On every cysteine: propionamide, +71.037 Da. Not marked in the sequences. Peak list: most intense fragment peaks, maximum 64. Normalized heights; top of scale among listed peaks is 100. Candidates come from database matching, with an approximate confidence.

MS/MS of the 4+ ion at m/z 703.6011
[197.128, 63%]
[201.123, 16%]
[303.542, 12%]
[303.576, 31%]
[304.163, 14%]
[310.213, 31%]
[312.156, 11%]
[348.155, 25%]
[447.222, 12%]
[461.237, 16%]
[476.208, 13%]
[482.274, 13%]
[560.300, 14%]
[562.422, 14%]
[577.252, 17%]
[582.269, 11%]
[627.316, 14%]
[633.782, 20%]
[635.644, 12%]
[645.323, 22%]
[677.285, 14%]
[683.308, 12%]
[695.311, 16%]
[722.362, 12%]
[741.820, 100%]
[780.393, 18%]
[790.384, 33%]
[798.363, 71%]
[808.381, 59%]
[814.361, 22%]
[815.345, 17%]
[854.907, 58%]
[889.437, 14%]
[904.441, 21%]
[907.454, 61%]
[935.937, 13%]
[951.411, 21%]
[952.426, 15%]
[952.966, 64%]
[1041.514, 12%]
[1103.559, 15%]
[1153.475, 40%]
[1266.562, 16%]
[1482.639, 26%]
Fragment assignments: y2 = 304.16 | y4 = 582.27 | y5 = 683.31 | y6 = 814.36 | y7 = 951.41 | y7++ = 476.21 | y9 = 1153.48 | y9++ = 577.25 | y10 = 1266.56 | y10++ = 633.78 | y12 = 1482.64 | y12++ = 741.82 | y13++ = 798.36 | y14++ = 854.91 | y15++ = 904.44 | y16++ = 952.97 | y16+++ = 635.64 | b4 = 461.24 | b6 = 645.32 | b7 = 808.38 | b8 = 907.45 | b10 = 1103.56 | b6-H2O = 627.32 | b7-H2O = 790.38 | b8-H2O = 889.44 | a7 = 780.39 | VP internal = 197.13 | LS internal = 201.12 | PVI internal = 310.21 | PYS internal = 348.16 | PSYV internal = 447.22
Possible sequences: {"LPYSPSYVPVILSELSDHMTFMER": "confident"}
Modified residues: none
Calculated monoisotopic mass: 2810.3659 Da
Mass error: +3.3 ppm
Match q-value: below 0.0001
Protein match: UDP-glucuronosyltransferase (LOC100138004, E1BBB3)
Location: 189-212
Observed mass: 2810.375 Da
Order not fixed by the main ion series: L1-S4, P5-S6, S13-E14, S16-D17, F21-M22, E23-R24

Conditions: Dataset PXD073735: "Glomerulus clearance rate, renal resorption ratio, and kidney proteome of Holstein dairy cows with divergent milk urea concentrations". The sample was sourced from Bos taurus. The sample: strain: German Holstein; material: kidney cortex and medulla; medium: total mixed ration, 15% crude protein. Peptides were generated by digestion with trypsin. Analysis was carried out on Q Exactive HF.